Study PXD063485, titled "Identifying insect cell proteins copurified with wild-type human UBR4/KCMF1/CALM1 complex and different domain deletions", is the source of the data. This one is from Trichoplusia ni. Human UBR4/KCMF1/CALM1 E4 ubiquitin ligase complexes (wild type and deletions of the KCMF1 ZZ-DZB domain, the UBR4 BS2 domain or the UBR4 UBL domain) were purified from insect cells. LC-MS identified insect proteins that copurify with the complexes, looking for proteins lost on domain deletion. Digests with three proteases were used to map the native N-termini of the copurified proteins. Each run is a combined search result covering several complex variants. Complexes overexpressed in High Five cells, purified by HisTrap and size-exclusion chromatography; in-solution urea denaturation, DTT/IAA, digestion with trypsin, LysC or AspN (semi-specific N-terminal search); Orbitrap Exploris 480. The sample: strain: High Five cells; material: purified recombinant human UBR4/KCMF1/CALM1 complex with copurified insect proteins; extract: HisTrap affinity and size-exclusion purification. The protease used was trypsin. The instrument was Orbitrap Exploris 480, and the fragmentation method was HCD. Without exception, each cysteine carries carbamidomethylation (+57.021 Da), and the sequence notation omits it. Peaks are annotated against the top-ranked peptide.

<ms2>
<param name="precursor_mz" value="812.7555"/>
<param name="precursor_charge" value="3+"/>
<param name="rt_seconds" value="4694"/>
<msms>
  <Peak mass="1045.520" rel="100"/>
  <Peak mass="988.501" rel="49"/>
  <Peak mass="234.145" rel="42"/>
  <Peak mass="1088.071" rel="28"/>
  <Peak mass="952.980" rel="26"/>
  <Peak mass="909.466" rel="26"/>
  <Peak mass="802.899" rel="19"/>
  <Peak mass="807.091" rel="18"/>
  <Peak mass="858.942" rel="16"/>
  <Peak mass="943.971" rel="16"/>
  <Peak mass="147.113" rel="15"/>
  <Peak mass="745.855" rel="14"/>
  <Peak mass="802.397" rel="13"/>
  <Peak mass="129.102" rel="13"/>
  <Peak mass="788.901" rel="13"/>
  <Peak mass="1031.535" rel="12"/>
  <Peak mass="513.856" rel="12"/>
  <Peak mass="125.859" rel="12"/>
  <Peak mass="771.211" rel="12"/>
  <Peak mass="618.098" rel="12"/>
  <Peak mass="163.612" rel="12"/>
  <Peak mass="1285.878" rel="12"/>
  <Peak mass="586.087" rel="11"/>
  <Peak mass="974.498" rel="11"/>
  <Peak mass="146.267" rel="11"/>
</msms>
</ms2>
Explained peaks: 147.113 y1+ +K; 234.145 y2+ +S; 745.855 b13++; 802.397 b14++ +L; 858.942 b15++ +L; 909.466 b16++ +T; 952.980 b17++ +S; 988.501 b18++ +A; 1045.520 b19++ +N; 129.102 y1-H2O+; 943.971 b17-H2O++; 802.899 b14++ isotope
First choice: SYTRVSGDRAAYYLLTSANISK (prob. 0.90)
Modifications: none | Elemental formula: C107H170N30O35 | Precursor mass error: +0.1 ppm | Matched intensity: 66% | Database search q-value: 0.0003 | Protein's organism: Trichoplusia ni | Precursor neutral mass: 2435.245 Da | Order taken from the database: S1-Y13